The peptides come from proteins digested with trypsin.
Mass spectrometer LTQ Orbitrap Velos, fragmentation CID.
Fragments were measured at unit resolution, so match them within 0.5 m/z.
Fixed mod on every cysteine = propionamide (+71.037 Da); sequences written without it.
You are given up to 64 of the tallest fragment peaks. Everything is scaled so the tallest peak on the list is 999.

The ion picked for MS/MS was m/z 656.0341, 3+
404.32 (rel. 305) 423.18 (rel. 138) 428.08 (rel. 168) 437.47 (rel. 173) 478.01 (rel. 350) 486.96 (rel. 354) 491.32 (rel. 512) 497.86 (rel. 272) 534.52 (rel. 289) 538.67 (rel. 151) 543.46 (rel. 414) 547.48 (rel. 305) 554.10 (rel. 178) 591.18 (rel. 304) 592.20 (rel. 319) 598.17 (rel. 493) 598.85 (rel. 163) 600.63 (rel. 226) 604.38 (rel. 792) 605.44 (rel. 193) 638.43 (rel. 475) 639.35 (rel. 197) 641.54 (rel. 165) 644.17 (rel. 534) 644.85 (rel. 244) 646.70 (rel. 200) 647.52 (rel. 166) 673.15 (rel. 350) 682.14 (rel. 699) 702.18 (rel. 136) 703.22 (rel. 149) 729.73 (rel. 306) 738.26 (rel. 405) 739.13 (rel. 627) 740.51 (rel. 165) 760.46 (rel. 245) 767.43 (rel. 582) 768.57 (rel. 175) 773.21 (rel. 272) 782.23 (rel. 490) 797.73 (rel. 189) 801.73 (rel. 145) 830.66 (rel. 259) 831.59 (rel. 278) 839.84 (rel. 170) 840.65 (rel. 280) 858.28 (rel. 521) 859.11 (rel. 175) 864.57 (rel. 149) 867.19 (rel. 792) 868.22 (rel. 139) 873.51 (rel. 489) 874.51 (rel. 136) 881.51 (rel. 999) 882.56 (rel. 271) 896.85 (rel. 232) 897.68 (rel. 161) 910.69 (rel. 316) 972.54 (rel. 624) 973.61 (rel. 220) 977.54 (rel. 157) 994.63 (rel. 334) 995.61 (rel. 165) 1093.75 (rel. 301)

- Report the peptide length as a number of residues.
  Number of residues: 18.

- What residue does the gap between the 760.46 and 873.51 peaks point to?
  The interval measures 113.05 and matches leucine or isoleucine (L/I), residue mass 113.08.

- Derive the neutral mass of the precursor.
  1965.080 Da, i.e. (m/z − 1.00728) × 3.

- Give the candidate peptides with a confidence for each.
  {"SKLDTNTIVLNYLSGLSK": "very high, 99%"}

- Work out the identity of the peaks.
  404.32 y4 | 491.32 y5 | 604.38 y6 | 767.43 y7 | 881.51 y8 | 994.63 y9 | 497.86 y9(2+) | 1093.75 y10 | 547.48 y10(2+) | 760.46 b7 | 873.51 b8 | 437.47 b8(2+) | 972.54 b9 | 486.96 b9(2+) | 543.46 b10(2+) | 600.63 b11(2+) | 682.14 b12(2+) | 782.23 b14(2+) | 867.19 b16(2+) | 910.69 b17(2+) | 977.54 y9-NH3 | 534.52 b10-H2O(2+) | 605.44 y6+i | 768.57 y7+i | 874.51 b8+i | 882.56 y8+i | 973.61 b9+i | 995.61 y9+i

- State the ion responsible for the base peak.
  The m/z 881.51 peak is y8, meaning the last 8 residues (NYLSGLSK), charge 1+.

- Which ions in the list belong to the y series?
  y4, y5, y6, y7, y8, y9 and y10.

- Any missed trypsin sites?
  1, after K2.

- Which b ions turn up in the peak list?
  b7, b8, b9, b10, b11, b12, b14, b16 and b17.